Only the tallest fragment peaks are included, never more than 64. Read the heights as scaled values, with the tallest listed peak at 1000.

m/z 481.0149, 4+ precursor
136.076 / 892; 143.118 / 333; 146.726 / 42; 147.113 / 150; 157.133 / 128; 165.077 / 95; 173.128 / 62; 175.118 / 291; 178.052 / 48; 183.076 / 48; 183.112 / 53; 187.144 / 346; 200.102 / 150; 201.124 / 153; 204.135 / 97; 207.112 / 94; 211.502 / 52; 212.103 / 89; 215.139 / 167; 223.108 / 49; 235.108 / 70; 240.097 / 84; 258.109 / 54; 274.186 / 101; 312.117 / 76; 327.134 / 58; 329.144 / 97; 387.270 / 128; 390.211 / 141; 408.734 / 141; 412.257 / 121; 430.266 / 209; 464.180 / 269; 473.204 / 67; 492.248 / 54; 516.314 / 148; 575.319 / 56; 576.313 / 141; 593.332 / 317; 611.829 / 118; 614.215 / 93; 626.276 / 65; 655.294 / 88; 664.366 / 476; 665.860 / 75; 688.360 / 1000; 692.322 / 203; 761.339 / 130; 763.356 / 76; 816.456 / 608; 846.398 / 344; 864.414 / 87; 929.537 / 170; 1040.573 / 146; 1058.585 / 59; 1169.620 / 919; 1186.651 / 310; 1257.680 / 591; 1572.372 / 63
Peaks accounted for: y1 175.118, y2 274.186, y3 387.270, y4 516.314, y6 688.360, y7 816.456, y7(2+) 408.734, y8 929.537, y9 1058.585, y10 1186.651, y11 1257.680, b4 430.266, b5 593.332, b6 664.366, y9-18 1040.573, y10-17 1169.620, b4-18 412.257, b5-18 575.319, SL-28 internal 173.128, SL-18 internal 183.112, LT-28 internal 187.144, AQ internal 200.102, SL internal 201.124, YA-28 internal 207.112, LT internal 215.139, YA internal 235.108, QE-18 internal 240.097, QE internal 258.109, AQE internal 329.144, Imm-Y 136.076
Leading candidate: KSLTYAAQELKGDELVR
P(correct): 99%
PTMs: none
Monoisotopic mass: 1920.0316 Da
Error: -0.6 ppm
Matched intensity: 71%
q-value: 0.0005
Measured neutral mass: 1920.030 Da
Order not shown by the fragments: K1-T4, G12-D13

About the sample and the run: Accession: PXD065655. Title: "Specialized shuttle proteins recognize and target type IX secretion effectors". The sample was taken from Flavobacterium johnsoniae. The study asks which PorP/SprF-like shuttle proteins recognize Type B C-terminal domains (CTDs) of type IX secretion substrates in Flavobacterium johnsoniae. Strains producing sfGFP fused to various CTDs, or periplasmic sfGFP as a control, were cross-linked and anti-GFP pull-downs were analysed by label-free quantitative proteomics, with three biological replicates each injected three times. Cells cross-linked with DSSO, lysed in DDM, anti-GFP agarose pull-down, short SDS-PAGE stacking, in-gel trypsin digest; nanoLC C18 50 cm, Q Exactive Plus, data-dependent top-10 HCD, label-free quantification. The peptides come from proteins digested with trypsin. Instrument for these spectra: Q Exactive Plus. Note that fragments of known charge are reported as if singly charged.